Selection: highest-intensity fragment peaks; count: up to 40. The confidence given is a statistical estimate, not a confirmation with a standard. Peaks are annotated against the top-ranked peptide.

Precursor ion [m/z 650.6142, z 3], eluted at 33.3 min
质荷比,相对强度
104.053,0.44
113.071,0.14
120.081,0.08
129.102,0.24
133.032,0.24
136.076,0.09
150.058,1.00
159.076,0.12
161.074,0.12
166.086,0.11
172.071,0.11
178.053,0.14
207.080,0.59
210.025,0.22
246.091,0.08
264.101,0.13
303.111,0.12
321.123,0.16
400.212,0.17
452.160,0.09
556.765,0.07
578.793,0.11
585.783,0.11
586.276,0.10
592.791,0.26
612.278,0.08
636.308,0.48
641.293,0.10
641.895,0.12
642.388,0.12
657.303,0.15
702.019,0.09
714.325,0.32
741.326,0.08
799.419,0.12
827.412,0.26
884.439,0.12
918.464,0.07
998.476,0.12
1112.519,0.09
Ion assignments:
imm M	104.053
y1	150.058
b2	172.071
y2	207.080
y3-H2O	246.091
y3	264.101
y4-H2O	303.111
y4	321.123
y5	452.160
b13²⁺	556.765
b14-NH3²⁺	612.278
b8	657.303
b9	714.325
b17-NH3²⁺	741.326
a10	799.419
b10	827.412
b11	884.439
b12	998.476
b13	1112.519
Assignment: GNSRGGGAGLGNNQGSNMGGGM
Probability: 99%
Close rivals: none close
Modified residues: none
Theoretical neutral mass: 1948.8228 Da
Mass error: -1.0 ppm
Intensity explained: 56%
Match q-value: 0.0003

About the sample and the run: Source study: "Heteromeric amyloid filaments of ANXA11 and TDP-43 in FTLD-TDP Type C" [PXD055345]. Derived from Homo sapiens. Experimental condition: material: prefrontal cortex, sarkosyl-insoluble filament extract; clinical group: FTLD-TDP type C; extract: sarkosyl-insoluble, chymotrypsin digest; fraction: 2. Cleaved with chymotrypsin. Spectra were acquired by HCD fragmentation; the instrument was Q Exactive Plus.